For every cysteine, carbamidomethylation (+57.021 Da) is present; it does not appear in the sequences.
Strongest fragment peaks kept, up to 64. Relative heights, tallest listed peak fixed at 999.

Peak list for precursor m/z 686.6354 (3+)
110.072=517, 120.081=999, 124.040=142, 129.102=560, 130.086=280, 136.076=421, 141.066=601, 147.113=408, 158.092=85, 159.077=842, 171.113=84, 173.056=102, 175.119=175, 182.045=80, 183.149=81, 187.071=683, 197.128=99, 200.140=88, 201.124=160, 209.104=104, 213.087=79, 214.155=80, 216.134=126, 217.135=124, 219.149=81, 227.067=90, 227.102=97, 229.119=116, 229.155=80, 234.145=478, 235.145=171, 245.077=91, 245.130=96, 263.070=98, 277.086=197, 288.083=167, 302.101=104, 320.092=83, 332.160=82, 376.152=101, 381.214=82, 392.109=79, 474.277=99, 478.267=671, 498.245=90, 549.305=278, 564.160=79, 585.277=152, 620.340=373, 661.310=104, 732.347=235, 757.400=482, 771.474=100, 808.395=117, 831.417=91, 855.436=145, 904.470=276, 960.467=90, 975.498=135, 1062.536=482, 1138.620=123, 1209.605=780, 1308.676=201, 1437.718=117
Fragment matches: 120.081 F immonium; 159.077 a2; 1209.605 y11; 187.071 b2; 478.267 y4; 129.102 y1-H2O; 110.072 H immonium; 757.400 y7; 1062.536 y10; 234.145 y2; 147.113 y1; 620.340 y6; 130.086 y1-NH3; 549.305 y5; 904.470 y8; 1308.676 y12; 277.086 int. M(+15.99)E; 288.083 int. DGD; 201.124 int. EV-CO; 975.498 y9; 216.134 y2-H2O; 217.135 int. PF-CO; 1437.718 y13; 229.119 int. EV; 209.104 int. HA; 302.101 b3; 173.056 int. DG; 376.152 int. M(+15.99)EV; 263.070 int. DM(+15.99); 245.130 int. PF; 245.077 int. ED; 227.067 int. ED-H2O; 320.092 int. GDM(+15.99); 381.214 y3; 332.160 int. PFS; 392.109 int. DM(+15.99)E
Proposed sequence: GEDGDM(+15.99)EVFSAFHAAPFSK
Confidence: high, 99%
Other contenders: -
Mods: oxidation on M6
Theoretical neutral mass: 2056.8837 Da
Error: +0.3 ppm
Cleavages seen: 15 of 18
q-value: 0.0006
Observed mass: 2056.884 Da
Order not fixed by the main ion series: G1-E2, G4-M6

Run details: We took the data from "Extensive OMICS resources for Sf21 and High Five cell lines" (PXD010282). Species listed for the study: Spodoptera frugiperda and Trichoplusia ni. Experimental condition: strain: Sf21; material: cells; extract: tryptic peptides, high pH reversed-phase prefractionated; method: MaxQuant Andromeda peak list, HCD FTMS. Proteolytic enzyme: trypsin. Multiply charged fragments may be listed at their singly charged m/z, since the data were charge-deconvoluted.